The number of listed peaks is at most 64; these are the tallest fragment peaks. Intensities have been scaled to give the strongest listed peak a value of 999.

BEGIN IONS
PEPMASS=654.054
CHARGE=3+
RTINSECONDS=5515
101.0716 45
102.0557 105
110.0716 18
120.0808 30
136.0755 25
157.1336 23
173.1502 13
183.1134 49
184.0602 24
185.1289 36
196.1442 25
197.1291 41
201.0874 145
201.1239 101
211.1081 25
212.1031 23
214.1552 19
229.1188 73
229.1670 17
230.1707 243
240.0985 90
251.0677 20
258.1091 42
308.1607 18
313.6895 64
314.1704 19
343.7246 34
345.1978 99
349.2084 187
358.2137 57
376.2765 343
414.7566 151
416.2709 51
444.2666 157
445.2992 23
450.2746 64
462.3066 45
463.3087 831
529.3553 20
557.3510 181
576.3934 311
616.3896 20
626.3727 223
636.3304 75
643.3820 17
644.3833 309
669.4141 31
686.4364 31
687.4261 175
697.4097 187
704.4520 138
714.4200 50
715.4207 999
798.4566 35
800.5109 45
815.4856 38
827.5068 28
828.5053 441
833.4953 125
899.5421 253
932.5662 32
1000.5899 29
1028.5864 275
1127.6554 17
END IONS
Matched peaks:
376.28: y1
463.31: y2
576.39: y3
704.45: y4
833.50: y5
932.57: y6
345.20: b1
444.27: b2
557.35: b3
644.38: b4
715.42: b5
828.51: b6
899.54: b7
1028.59: b8
1127.66: b9
445.30: y2-H2O
686.44: y4-H2O
687.43: y4-NH3
343.72: y4-H2O++
815.49: y5-H2O
626.37: b4-H2O
697.41: b5-H2O
416.27: a2
529.36: a3
616.39: a4
800.51: a6
1000.59: a8
157.13: internal AL-CO
183.11: internal LS-H2O
185.13: internal AL
201.09: internal AE
201.12: internal LS
211.11: internal EV-H2O
229.12: internal EV
240.10: internal EQ-H2O
258.11: internal EQ
314.17: internal LAE
101.07: immonium Q
102.06: immonium E
230.17: cleaved tag
Best hit: (tmt)-DVLSALAEVEQLSK(tmt)
Probability correct: 99%
Elemental formula: C81[13C]8H152N18[15N]2O28
Calculated monoisotopic mass: 1959.1294 Da
Cleavages seen: 13 of 13
Protein match: Laminin subunit beta-1 (Lamb1, P02469)
Organism: Mus musculus
Neutral mass: 1959.140 Da
Residues whose order the peaks leave open: none

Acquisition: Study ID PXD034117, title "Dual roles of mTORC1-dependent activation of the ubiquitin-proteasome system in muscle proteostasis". Sample origin: Mus musculus. Conditions of this sample: material: skeletal muscle. The proteins were cleaved with trypsin. The experiment used Q Exactive HF as its mass spectrometer.